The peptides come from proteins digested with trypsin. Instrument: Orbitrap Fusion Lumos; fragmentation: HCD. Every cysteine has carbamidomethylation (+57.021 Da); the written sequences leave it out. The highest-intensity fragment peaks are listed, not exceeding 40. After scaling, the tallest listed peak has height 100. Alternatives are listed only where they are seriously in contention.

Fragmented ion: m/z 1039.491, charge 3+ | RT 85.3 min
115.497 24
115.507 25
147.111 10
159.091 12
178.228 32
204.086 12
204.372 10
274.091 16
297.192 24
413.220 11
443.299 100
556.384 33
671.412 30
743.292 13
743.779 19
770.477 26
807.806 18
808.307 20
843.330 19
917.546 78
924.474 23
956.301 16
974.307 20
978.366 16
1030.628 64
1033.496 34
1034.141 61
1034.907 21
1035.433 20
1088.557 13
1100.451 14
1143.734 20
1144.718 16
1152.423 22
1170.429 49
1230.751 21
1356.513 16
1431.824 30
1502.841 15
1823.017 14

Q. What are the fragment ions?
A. 147.11 (y(1)), 159.09 (W immonium), 297.19 (PAK internal), 443.30 (y(4)), 556.38 (y(5)), 671.41 (y(6)), 743.29 (b(12) 2+), 770.48 (y(7)), 807.81 (b(13) 2+), 808.31 (b(13) 2+ M+1), 843.33 (b(14) 2+), 917.55 (y(8)), 956.30 (b(8)-H2O), 974.31 (b(8)), 978.37 (b(17)-H2O 2+), 1030.63 (y(9)), 1033.50 (p-H2O 3+), 1034.91 (b(18)-H2O 2+), 1100.45 (b(19) 2+), 1143.73 (y(10)), 1152.42 (b(10)-H2O), 1170.43 (b(10)), 1230.75 (y(11)), 1356.51 (b(11)), 1431.82 (y(13)), 1502.84 (y(14))

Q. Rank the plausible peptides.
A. ENCHCGESPVWEEASNSLLFVDIPAKK - secure

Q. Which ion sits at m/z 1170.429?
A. At m/z 1170.429: b(10), corresponding to the first 10 residues (ENCHCGESPV), charge 1+.